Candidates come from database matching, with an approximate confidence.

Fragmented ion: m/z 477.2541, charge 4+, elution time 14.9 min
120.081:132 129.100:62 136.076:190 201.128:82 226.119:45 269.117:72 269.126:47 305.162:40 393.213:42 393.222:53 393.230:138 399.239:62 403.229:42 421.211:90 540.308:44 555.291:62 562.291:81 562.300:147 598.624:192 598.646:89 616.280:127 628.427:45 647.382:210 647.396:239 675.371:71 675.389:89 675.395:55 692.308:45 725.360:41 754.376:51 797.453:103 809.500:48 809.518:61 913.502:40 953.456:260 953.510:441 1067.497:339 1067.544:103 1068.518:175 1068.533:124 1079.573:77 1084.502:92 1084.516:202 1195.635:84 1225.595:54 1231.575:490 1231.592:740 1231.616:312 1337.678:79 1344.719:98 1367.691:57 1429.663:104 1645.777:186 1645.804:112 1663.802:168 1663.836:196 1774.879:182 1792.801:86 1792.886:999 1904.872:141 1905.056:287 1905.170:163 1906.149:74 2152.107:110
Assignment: LERYIYNREEFARF
Confidence: confident, 99%
Elemental formula: C88H128N24O24 | Precursor mass error: +17.8 ppm | Cleavages seen: 8 of 13 | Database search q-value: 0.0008 | Source protein: HLA class II histocompatibility antigen, DP beta 1 chain (HLA-DPB1, P04440) | Organism: Homo sapiens | Observed mass: 1904.987 Da | Order taken from the database: N7-E10, A12-F14
Annotated peaks:
120.081 132 F immonium
129.100 62 unknown
136.076 190 Y immonium
201.128 82 unknown
226.119 45 unknown
269.117 72 unknown
269.126 47 unknown
305.162 40 y2-NH3
393.213 42 unknown
393.222 53 y3
393.230 138 unknown
399.239 62 b3
403.229 42 unknown
421.211 90 unknown
540.308 44 y4
555.291 62 y12^3+
562.291 81 unknown
562.300 147 b4
598.624 192 unknown
598.646 89 unknown
616.280 127 unknown
628.427 45 unknown
647.382 210 unknown
647.396 239 a5
675.371 71 unknown
675.389 89 b5
675.395 55 unknown
692.308 45 unknown
725.360 41 unknown
754.376 51 y11^2+
797.453 103 unknown
809.500 48 unknown
809.518 61 unknown
913.502 40 unknown
953.456 260 unknown
953.510 441 unknown
1067.497 339 unknown
1067.544 103 unknown
1068.518 175 y8
1068.533 124 unknown
1079.573 77 unknown
1084.502 92 unknown
1084.516 202 unknown
1195.635 84 unknown
1225.595 54 unknown
1231.575 490 unknown
1231.592 740 y9
1231.616 312 unknown
1337.678 79 unknown
1344.719 98 unknown
1367.691 57 unknown
1429.663 104 unknown
1645.777 186 unknown
1645.804 112 y12-H2O
1663.802 168 unknown
1663.836 196 y12
1774.879 182 y13-H2O
1792.801 86 unknown
1792.886 999 y13
1904.872 141 unknown
1905.056 287 unknown
1905.170 163 unknown
1906.149 74 unknown
2152.107 110 unknown

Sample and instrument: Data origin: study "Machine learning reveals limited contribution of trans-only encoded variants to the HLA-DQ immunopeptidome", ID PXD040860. Material from Homo sapiens was analysed. The sample: run type: fraction series; strain: IHW09061; material: HLA-homozygous B lymphoblastoid cells; medium: RPMI with 15% fetal bovine serum and sodium pyruvate; extract: HLA-DQ-bound peptides (SPVL3 antibody affinity eluate); fraction: RP-HPLC fraction 22. Which protease was used? None; the peptides were measured undigested. The data come from TripleTOF 5600.